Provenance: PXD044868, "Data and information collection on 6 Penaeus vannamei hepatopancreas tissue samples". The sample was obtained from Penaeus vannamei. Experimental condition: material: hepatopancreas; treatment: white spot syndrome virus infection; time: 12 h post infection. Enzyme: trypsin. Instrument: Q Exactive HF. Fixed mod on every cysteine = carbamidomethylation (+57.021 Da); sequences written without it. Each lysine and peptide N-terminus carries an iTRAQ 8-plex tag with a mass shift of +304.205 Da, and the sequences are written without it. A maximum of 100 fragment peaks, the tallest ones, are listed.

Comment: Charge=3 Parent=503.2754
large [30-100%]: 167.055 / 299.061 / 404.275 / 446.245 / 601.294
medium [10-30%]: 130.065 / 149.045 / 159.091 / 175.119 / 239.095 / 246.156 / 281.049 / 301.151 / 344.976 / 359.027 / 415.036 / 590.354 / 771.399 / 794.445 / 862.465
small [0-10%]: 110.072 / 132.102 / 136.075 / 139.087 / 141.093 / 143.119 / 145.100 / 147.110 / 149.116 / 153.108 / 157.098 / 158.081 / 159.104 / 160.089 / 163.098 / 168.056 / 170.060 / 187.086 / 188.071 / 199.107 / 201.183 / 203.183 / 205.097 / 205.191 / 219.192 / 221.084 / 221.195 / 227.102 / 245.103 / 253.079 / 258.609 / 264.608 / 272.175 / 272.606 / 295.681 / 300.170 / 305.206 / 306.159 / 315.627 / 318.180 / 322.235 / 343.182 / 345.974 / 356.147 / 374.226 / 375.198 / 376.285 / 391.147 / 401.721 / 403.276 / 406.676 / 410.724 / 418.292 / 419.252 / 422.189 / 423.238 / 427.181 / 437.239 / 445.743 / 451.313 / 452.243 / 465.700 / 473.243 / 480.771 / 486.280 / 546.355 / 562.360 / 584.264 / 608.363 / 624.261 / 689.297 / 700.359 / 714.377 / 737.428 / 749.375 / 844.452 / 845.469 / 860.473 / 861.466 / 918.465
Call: VWFGLPEEAR
Assignment confidence: 99%
Other possibilities: none
PTMs: only the fixed ones
Calculated monoisotopic mass: 1506.8138 Da
Intensity explained: 25%
Bond coverage: 7 of 9
Protein match: Uncharacterized protein (C7M84_022236, A0A3R7MJS8)
Fragment assignments:
175.119 → y1
246.156 → y2
375.198 → y3
601.294 → y5
301.151 → y5++
714.377 → y6
771.399 → y7
918.465 → y8
590.354 → b2
737.428 → b3
794.445 → b4
584.264 → y5-NH3
376.285 → a1
562.360 → a2
318.180 → internal-FGL
356.147 → internal-PEE
427.181 → internal-PEEA
159.091 → imm W